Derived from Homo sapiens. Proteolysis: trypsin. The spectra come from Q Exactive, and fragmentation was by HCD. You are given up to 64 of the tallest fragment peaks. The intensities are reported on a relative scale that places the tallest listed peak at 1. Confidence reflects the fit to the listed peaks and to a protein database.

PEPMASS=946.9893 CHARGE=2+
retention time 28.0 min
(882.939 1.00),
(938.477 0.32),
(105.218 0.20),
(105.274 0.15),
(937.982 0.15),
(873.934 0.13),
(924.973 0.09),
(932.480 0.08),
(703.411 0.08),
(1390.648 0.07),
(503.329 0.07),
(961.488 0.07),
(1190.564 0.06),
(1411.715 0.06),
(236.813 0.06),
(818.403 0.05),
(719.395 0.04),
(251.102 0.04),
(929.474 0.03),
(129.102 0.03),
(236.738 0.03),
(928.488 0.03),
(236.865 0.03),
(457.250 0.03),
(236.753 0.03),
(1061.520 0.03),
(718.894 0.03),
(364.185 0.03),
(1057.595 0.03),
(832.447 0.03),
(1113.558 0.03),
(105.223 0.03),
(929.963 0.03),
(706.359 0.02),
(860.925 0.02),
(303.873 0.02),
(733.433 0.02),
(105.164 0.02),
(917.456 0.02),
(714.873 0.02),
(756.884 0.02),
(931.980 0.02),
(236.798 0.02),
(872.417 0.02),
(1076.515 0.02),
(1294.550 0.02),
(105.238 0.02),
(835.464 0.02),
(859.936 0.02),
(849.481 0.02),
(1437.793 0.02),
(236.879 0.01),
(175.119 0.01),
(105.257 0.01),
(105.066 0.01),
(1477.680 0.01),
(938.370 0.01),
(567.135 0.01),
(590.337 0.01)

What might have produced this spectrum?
{"SYLTPVRDEEAESLRK": "99%"}

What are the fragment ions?
938.477 [prec-17^2], 937.982 [prec-18^2], 873.934 [b15^2], 932.480 [b8], 703.411 [y6], 1390.648 [b12], 503.329 [y4], 961.488 [y8], 1190.564 [b10], 1411.715 [y12-17], 251.102 [b2], 129.102 [y1-18], 1061.520 [b9], 364.185 [b3], 832.447 [y7], 706.359 [y12-17^2], 714.873 [y12^2], 756.884 [y13-17^2], 1076.515 [y9], 1477.680 [b13]

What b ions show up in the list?
b2, b3, b8, b9, b10, b12, b13 and b15.